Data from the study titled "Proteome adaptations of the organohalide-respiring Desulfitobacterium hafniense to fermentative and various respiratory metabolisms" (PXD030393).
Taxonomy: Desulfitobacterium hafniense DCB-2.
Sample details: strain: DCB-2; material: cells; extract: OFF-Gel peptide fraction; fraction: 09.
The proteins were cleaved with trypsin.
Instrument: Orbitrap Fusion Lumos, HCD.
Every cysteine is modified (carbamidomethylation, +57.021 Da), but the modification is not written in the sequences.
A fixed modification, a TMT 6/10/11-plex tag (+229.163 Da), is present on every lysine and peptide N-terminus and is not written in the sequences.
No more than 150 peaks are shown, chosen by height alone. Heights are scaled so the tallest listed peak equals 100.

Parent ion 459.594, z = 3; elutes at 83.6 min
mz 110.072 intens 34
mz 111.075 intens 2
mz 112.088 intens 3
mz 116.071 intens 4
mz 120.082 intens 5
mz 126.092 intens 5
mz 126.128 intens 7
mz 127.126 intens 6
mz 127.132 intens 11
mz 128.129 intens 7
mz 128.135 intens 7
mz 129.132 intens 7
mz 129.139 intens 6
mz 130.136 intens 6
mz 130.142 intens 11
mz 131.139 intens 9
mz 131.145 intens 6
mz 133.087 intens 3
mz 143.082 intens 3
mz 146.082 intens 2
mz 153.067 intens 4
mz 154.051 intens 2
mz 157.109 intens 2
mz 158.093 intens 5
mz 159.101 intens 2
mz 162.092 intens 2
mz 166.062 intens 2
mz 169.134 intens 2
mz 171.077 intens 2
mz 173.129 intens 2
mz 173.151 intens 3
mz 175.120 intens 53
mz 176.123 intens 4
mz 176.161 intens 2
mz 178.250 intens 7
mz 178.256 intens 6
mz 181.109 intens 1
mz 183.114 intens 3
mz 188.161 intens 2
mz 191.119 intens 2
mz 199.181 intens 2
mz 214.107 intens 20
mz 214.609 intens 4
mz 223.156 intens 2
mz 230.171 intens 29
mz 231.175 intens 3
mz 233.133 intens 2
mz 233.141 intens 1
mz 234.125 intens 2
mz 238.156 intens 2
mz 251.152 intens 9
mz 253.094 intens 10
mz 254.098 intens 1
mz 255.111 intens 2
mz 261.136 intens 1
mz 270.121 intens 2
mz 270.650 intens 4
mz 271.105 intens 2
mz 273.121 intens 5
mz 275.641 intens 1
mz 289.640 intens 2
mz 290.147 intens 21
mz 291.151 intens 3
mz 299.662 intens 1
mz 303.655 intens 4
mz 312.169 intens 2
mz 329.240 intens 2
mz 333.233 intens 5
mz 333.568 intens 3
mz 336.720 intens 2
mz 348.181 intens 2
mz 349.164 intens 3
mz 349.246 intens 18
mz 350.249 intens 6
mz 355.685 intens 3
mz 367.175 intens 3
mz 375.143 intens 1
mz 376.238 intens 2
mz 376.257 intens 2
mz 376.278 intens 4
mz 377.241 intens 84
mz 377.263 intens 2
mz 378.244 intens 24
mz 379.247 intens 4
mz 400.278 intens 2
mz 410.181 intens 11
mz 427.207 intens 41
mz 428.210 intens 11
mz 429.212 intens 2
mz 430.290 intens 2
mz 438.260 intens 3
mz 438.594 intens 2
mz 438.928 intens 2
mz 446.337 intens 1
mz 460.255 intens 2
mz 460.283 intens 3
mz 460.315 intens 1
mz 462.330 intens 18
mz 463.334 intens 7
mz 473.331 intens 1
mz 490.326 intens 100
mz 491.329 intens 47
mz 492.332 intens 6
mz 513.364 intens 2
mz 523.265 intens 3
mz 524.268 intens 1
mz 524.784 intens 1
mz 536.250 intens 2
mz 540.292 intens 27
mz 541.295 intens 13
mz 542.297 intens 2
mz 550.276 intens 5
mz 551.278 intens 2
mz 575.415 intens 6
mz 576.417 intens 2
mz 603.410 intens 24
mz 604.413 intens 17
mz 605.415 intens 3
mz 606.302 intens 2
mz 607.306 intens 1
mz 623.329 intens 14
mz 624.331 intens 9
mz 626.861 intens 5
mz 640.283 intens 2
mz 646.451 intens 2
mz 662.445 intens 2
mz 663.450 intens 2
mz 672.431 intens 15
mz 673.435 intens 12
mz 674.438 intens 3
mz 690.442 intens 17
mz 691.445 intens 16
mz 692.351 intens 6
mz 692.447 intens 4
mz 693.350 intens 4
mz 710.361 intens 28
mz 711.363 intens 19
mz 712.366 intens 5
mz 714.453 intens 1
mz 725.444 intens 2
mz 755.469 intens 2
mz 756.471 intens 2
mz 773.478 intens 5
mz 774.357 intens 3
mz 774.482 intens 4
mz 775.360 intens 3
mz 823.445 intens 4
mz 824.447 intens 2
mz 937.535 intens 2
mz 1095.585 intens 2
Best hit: FLISM[Oxidation]LHDR
Confidence: 99%
Close rivals: none found
Elemental formula: C59[13C]4H102N15[15N]O16S | Explained intensity: 84% | Observed mass: 1375.760 Da
Peaks accounted for: 175.120 y1, 290.147 y2, 427.207 y3, 214.107 y3++, 540.292 y4, 270.650 y4++, 774.357 y6, 377.241 b1, 490.326 b2, 603.410 b3, 690.442 b4, 157.109 y1-H2O, 158.093 y1-NH3, 273.121 y2-NH3, 410.181 y3-NH3, 523.265 y4-NH3, 623.329 y5-CH4SO, 710.361 y6-CH4SO, 823.445 y7-CH4SO, 672.431 b4-H2O, 773.478 b5-CH4SO, 349.246 a1, 462.330 a2, 575.415 a3, 662.445 a4, 438.260 parent-CH4SO+++, 223.156 internal-LH-CO, 251.152 internal-LH, 253.094 internal-HD, 110.072 imm. H, 112.088 imm. R-NH3, 120.082 imm. F, 230.171 whole tag, 126.128 reporter, 127.126 reporter, 127.132 reporter, 128.129 reporter, 128.135 reporter, 129.132 reporter, 129.139 reporter, 130.136 reporter, 130.142 reporter, 131.139 reporter, 131.145 reporter, 111.075 imm. H 13C, 176.123 y1 13C, 214.609 y3++ 13C, 231.175 whole tag 13C, 254.098 internal-HD 13C, 291.151 y2 13C, 350.249 a1 13C, 378.244 b1 13C, 379.247 b1 13C2, 428.210 y3 13C, 429.212 y3 13C2, 438.594 parent-CH4SO+++ 13C, 438.928 parent-CH4SO+++ 13C2, 463.334 a2 13C, 491.329 b2 13C, 492.332 b2 13C2, 524.268 y4-NH3 13C, 541.295 y4 13C, 542.297 y4 13C2, 576.417 a3 13C, 604.413 b3 13C, 605.415 b3 13C2, 624.331 y5-CH4SO 13C, 673.435 b4-H2O 13C, 674.438 b4-H2O 13C2, 691.445 b4 13C, 692.447 b4 13C2, 711.363 y6-CH4SO 13C, 712.366 y6-CH4SO 13C2, 774.482 b5-CH4SO 13C, 824.447 y7-CH4SO 13C